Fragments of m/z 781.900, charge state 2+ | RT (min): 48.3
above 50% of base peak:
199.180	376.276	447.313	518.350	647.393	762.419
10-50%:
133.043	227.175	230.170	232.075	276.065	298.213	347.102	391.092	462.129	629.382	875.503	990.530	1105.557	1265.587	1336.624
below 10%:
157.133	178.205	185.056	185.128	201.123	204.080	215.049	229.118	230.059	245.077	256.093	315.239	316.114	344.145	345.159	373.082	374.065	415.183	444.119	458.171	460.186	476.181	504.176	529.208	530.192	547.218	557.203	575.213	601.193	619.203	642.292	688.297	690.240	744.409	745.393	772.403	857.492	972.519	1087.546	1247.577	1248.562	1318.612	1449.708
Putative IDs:
1. ILAC(+57.02)DDLDEAAK(+229.16) - 0.99
Modified residues: carbamidomethylation on C4 and a TMT 6/10/11-plex tag on K12 | Formula: C63[13C]4H112N15[15N]O24S | Share of listed intensity explained: 91% | Bonds covered: 11 of 11 | Source protein: Succinate--CoA ligase [ADP-forming] subunit beta, mitochondrial (Sucla2, Q9Z2I9) | Protein positions: 427-438 | Neutral mass: 1561.785 Da
Identified fragments: Imm-C(cam) at 133.043; LA-CO internal at 157.133; LA internal at 185.128; a(2) at 199.180; DL-CO internal at 201.123; AC(+57.02)-CO internal at 204.080; b(2) at 227.175; DL internal at 229.118; whole tag at 230.170; AC(+57.02) internal at 232.075; DE internal at 245.077; C(+57.02)D internal at 276.065; b(3) at 298.213; DEA internal at 316.114; DDL internal at 344.145; LAC(+57.02) internal at 345.159; AC(+57.02)D internal at 347.102; y(1) at 376.276; C(+57.02)DD internal at 391.092; y(2) at 447.313; LAC(+57.02)D internal at 460.186; AC(+57.02)DD internal at 462.129; C(+57.02)DDL internal at 504.176; y(3) at 518.350; y(4)-H2O at 629.382; y(4) at 647.393; b(6) at 688.297; y(5)-H2O at 744.409; y(5)-NH3 at 745.393; y(5) at 762.419; y(6)-H2O at 857.492; y(6) at 875.503; y(7)-H2O at 972.519; y(7) at 990.530; y(8)-H2O at 1087.546; y(8) at 1105.557; y(9)-H2O at 1247.577; y(9)-NH3 at 1248.562; y(9) at 1265.587; y(10)-H2O at 1318.612; y(10) at 1336.624; y(11) at 1449.708

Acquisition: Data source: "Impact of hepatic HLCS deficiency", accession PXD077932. The sample originates from Mus musculus. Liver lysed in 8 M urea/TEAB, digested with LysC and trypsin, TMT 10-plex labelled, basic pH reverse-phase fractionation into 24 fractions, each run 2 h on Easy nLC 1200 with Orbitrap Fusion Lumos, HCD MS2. Experimental condition: run type: fraction series; material: liver; genotype: Hlcs floxed; time: 24 h fasted; tmt mix: eGFP-injected control and iCre-injected Hlcs liver knockout; fraction: 9. Protease: trypsin. Mass spectrometer: Orbitrap Fusion Lumos. Fragmentation method: HCD.